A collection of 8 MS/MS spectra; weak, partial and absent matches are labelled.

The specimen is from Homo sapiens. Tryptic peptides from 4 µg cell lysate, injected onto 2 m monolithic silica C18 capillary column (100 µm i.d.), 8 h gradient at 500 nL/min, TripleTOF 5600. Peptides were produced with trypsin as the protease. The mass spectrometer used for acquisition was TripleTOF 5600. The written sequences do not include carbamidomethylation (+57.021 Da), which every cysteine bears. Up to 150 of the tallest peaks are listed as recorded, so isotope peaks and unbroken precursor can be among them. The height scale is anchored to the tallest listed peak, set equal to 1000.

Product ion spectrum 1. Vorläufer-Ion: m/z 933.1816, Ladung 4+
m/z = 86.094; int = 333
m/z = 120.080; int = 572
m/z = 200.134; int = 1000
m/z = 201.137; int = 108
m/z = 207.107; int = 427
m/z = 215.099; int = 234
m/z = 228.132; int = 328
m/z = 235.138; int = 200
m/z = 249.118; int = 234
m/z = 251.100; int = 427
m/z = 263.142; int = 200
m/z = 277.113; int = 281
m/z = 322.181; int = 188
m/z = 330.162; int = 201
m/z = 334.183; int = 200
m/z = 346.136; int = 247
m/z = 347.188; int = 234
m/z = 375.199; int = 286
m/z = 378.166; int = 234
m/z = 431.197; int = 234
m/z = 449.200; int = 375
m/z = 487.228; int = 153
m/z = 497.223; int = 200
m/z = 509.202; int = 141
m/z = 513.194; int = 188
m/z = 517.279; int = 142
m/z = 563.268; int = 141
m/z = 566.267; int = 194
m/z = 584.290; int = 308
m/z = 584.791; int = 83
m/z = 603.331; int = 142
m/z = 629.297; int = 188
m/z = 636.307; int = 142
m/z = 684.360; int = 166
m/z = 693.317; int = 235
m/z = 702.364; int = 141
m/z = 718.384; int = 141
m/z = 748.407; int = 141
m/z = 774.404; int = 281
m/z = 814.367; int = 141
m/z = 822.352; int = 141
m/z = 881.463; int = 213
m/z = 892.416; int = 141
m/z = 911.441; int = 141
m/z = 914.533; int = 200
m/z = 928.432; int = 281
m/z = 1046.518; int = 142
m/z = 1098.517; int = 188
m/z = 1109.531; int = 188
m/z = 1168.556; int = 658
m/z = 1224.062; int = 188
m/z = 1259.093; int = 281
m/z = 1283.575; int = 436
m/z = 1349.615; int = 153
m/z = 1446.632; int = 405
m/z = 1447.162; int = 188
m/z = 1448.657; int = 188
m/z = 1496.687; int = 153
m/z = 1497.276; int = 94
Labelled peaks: 200.134 [a2], 1168.556 [y11], 120.080 [immonium F], 1283.575 [y12], 1446.632 [y13], 449.200 [internal SFVD], 86.094 [immonium L/I], 228.132 [b2], 375.199 [b3], 774.404 [y7], 347.188 [y3], 378.166 [internal VDY], 330.162 [y3-NH3], 1224.062 [b21 2+], 1447.162 [y26 2+], 1496.687 [y27 2+], 911.441 [y8], 201.137 [a2 13C]
Best match: NIFESFVDYVAVEQLDGDNKYDAGEHGLQEAEK (0.90)
From protein: Ubiquitin carboxyl-terminal hydrolase 7 (USP7, Q93009)
Position in protein: 359-391
Stretches of unproven order: N1-I2, E4-F6, D8-K20, A23-E25, G27-E30, A31-K33

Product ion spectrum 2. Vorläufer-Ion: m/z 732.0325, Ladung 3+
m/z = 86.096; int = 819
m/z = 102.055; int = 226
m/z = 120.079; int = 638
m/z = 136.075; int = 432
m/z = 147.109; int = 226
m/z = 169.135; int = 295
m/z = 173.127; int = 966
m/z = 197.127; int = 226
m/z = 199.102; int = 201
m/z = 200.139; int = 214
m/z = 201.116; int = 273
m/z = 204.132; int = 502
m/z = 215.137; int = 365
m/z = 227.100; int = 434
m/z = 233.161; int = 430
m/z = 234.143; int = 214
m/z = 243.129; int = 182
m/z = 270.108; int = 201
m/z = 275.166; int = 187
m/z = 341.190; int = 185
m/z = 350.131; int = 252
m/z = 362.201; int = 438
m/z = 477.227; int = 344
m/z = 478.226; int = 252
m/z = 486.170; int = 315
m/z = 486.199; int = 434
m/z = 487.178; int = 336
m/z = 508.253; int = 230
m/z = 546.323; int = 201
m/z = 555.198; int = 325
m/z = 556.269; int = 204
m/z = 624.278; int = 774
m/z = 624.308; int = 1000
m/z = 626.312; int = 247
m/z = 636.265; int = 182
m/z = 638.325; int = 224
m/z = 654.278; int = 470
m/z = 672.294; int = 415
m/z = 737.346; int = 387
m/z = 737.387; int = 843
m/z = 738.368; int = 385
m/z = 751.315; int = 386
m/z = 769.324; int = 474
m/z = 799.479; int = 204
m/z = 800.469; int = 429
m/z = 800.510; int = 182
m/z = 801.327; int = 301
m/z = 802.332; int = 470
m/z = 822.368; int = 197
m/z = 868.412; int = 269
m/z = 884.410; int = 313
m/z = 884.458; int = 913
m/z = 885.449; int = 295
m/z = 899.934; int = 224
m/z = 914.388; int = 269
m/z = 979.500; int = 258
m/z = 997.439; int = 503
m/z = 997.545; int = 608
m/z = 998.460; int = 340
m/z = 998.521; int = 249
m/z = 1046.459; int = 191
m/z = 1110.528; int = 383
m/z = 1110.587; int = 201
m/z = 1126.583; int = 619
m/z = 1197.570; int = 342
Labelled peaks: 624.308 [y6], 173.127 [a2], 884.458 [y8], 737.387 [y7], 86.096 [immonium L/I], 120.079 [immonium F], 1126.583 [y10], 997.545 [y9], 204.132 [y2], 362.201 [y4], 477.227 [y5], 1197.570 [b12], 102.055 [immonium E], 275.166 [y3]
Best match: TVPVPDTGDSVELFIFDSAGK (0.90)
From protein: Intraflagellar transport protein 27 homolog (IFT27, Q9BW83)
Position in protein: 48-68
Stretches of unproven order: T1-V11, G20-K21

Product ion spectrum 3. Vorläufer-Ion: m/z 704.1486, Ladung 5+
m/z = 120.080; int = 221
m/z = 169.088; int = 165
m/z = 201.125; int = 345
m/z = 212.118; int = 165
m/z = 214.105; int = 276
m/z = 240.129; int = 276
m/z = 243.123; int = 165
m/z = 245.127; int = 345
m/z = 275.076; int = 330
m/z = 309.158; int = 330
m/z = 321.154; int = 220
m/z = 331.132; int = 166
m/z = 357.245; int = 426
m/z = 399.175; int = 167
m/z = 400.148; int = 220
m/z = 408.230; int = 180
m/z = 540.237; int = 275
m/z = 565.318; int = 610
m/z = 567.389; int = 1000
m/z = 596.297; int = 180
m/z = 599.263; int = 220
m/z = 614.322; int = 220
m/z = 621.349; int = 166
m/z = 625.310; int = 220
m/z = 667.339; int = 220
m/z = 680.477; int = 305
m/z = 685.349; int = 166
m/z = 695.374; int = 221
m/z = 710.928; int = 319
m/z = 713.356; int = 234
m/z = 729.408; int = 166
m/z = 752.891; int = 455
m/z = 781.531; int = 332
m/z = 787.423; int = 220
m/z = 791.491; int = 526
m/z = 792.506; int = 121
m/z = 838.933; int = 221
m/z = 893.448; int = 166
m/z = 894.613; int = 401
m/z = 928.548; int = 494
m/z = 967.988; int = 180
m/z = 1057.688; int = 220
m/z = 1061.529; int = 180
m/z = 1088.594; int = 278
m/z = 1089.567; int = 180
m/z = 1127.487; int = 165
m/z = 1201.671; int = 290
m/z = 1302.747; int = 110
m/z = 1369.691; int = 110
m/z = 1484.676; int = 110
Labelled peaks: 565.318 [y4], 791.491 [y6], 928.548 [y7], 752.891 [y12 2+], 1201.671 [y9], 1088.594 [y8], 695.374 [y11 2+], 838.933 [y14 2+], 321.154 [y2-NH3], 614.322 [b7], 667.339 [b8-H2O], 596.297 [b7-H2O], 967.988 [y16 2+], 331.132 [b4], 685.349 [b8]
Best match: SAGDLGIAVCNVPAASVEETADSTLCHILNLYR (0.90)
From protein: C-terminal-binding protein 1 (CTBP1, Q13363)
Position in protein: 109-141
Stretches of unproven order: S1-D4, L5-I7, V9-V17, T20-A21, S23-T24, N30-R33

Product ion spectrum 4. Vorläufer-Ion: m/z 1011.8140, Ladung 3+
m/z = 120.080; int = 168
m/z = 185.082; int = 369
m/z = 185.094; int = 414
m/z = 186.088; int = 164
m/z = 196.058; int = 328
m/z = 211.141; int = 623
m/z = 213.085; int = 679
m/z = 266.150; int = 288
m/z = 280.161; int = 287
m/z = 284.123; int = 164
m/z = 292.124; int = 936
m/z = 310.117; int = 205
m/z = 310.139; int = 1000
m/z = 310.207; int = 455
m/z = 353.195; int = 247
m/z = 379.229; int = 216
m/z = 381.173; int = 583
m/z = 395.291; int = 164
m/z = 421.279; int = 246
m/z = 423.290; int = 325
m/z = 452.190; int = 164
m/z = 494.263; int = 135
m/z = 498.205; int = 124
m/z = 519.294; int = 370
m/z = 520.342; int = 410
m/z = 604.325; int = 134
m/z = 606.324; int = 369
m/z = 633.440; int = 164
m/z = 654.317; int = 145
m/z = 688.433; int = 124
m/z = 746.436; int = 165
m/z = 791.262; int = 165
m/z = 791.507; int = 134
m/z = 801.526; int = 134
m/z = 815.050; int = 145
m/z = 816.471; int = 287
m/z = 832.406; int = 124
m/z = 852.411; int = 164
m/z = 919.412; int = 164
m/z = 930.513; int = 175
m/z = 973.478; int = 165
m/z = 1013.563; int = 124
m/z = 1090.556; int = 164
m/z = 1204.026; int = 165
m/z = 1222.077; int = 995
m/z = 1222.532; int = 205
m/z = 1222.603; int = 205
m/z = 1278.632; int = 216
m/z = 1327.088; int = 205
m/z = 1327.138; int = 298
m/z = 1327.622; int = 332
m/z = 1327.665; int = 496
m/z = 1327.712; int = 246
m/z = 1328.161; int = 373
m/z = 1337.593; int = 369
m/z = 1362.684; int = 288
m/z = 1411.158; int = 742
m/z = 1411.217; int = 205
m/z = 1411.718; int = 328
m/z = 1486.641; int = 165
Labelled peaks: 310.139 [b3], 292.124 [b3-H2O], 213.085 [b2], 381.173 [b4], 185.094 [a2], 1411.718 [y26 2+ 13C], 1327.138 [y24 2+], 266.150 [internal PPA], 1362.684 [y25 2+], 1411.217 [y26 2+], 120.080 [immonium F], 973.478 [y27 3+]
Best match: DPPAASTMQVLLLTSAEDLDCTPGFQQK (0.60)

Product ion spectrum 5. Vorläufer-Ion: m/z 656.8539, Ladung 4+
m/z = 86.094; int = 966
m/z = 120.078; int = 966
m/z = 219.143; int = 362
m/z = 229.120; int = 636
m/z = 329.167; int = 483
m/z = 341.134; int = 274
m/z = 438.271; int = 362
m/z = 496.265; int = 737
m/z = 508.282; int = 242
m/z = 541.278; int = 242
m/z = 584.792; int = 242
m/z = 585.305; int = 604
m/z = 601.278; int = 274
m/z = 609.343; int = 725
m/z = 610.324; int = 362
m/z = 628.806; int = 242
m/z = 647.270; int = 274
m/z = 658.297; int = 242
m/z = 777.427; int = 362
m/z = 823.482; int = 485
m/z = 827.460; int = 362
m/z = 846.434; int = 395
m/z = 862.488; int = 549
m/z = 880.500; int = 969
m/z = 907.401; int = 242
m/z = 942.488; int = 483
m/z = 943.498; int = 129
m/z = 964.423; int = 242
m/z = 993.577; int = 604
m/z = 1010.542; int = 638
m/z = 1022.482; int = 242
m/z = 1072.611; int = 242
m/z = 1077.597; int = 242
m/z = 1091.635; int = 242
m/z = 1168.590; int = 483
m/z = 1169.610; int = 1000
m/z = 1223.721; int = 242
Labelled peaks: 86.094 [immonium L/I], 120.078 [immonium F], 942.488 [y7], 1168.590 [y9], 438.271 [y3], 584.792 [y9 2+], 943.498 [y7 13C]
Best match: VFVSLPTELEDLIPEVEEFYKK (0.60)

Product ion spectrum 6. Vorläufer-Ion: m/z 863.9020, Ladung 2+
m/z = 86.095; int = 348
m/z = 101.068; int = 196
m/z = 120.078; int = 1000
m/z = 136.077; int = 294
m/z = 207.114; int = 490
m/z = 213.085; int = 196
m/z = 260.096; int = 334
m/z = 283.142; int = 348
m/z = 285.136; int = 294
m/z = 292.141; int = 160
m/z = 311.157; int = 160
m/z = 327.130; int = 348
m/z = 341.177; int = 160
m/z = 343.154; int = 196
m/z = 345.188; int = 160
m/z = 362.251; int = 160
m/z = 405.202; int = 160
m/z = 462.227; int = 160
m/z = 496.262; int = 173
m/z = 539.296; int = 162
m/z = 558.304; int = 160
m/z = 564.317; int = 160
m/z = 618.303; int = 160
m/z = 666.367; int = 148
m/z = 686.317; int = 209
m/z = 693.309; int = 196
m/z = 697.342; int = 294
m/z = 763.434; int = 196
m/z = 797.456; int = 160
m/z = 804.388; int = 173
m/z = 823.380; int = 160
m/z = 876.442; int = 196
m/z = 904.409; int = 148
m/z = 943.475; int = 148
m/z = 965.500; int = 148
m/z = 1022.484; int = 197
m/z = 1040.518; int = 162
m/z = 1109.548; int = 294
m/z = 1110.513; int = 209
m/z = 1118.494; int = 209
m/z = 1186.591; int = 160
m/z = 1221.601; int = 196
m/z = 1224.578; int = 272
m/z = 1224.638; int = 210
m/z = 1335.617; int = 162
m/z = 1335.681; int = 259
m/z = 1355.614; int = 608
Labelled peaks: 86.095 [immonium L/I], 1022.484 [y10], 618.303 [b5], 823.380 [y7], 904.409 [b9]
Best match: MLMELSAGAANFTDQK (0.60)

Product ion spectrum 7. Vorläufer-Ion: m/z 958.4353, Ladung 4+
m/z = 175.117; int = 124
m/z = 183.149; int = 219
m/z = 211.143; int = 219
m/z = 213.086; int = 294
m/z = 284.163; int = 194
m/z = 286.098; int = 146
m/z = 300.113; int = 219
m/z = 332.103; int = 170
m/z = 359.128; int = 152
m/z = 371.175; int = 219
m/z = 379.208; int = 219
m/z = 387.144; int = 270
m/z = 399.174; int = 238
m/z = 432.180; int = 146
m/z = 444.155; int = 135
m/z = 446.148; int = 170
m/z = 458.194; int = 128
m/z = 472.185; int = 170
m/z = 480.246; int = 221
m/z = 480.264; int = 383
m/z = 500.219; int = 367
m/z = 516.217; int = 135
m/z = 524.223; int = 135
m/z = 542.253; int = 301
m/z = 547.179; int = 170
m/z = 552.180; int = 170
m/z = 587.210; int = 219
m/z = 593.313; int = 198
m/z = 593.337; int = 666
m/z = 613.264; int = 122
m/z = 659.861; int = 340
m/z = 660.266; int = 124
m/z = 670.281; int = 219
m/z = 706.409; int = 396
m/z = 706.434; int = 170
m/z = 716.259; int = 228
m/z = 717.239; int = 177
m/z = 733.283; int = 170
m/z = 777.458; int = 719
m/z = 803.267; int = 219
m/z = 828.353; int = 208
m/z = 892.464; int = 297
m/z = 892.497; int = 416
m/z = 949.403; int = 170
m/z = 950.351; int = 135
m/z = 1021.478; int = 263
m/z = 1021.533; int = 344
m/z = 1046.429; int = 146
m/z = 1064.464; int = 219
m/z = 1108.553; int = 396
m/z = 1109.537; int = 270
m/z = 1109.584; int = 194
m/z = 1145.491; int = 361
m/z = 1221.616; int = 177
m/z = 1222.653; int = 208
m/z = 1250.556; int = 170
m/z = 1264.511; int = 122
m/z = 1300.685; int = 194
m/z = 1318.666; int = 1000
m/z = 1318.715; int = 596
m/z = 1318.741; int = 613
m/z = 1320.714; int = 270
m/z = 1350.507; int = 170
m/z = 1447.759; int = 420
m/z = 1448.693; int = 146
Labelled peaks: 777.458 [y7], 593.337 [y5], 1318.715 [y12], 1447.759 [y13], 892.497 [y8], 1108.553 [y10], 480.264 [y4], 1145.491 [b11-H2O], 1021.533 [y9], 659.861 [y12 2+], 387.144 [b4-H2O], 716.259 [internal PDVCDE], 379.208 [y3], 1064.464 [b10], 284.163 [internal VSP], 1300.685 [y12-H2O], 472.185 [internal PDVC], 552.180 [internal CDEF], 706.434 [y6], 949.403 [b9], 1250.556 [b12], 1046.429 [b10-H2O], 458.194 [internal NEDV], 175.117 [y1]
Best match: TSESITSNEDVSPDVCDEFTGIEPLSEDAIITGFR (0.90)
From protein: Mitotic checkpoint serine/threonine-protein kinase BUB1 beta (BUB1B, O60566)
Position in protein: 563-597
Stretches of unproven order: T1-E9, V11-S12, P13-I22, P24-L25, G33-F34

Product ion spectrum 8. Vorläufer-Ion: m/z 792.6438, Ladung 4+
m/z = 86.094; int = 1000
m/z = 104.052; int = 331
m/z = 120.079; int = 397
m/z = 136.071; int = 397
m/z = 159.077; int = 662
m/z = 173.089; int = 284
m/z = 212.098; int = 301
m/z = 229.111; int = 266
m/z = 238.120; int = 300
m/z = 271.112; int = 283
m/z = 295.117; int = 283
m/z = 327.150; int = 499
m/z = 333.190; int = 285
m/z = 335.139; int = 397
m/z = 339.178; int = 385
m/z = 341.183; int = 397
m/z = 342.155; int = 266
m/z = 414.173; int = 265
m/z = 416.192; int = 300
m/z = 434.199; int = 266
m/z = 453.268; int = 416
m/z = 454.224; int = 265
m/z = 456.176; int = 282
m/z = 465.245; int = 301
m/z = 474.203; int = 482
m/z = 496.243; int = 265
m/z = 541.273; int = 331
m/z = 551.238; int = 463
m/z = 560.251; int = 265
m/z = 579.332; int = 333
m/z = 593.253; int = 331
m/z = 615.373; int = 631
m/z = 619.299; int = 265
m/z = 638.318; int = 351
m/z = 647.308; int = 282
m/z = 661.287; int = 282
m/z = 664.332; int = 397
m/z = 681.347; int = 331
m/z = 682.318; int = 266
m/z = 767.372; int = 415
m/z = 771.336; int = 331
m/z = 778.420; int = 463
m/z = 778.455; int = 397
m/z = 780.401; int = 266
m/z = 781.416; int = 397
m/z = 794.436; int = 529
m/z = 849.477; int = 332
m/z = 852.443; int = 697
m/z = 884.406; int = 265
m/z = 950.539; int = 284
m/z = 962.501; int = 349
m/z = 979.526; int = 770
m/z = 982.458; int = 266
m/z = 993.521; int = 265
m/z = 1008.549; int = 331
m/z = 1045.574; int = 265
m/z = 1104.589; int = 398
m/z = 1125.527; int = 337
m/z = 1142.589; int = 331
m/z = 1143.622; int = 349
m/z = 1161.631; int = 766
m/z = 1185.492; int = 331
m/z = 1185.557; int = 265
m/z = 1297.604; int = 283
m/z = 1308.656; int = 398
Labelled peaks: 86.094 [immonium L/I], 979.526 [b9], 1161.631 [y12], 615.373 [y6], 794.436 [b7], 551.238 [b5-NH3], 453.268 [internal PELL], 1104.589 [y11], 120.079 [immonium F], 664.332 [b6-NH3], 778.455 [y7], 962.501 [b9-NH3], 1143.622 [y12-H2O], 849.477 [y8], 104.052 [immonium M], 681.347 [b6], 1142.589 [b10], 950.539 [y9]
Best match: INNPELLGQYMIDAGTEFGPGTAYGNALIK (0.90)
From protein: Endophilin-B1 (SH3GLB1, Q9Y371)
Position in protein: 91-120
Stretches of unproven order: I1-L6, G8-Q9, M11-F18, P20-G21, G25-K30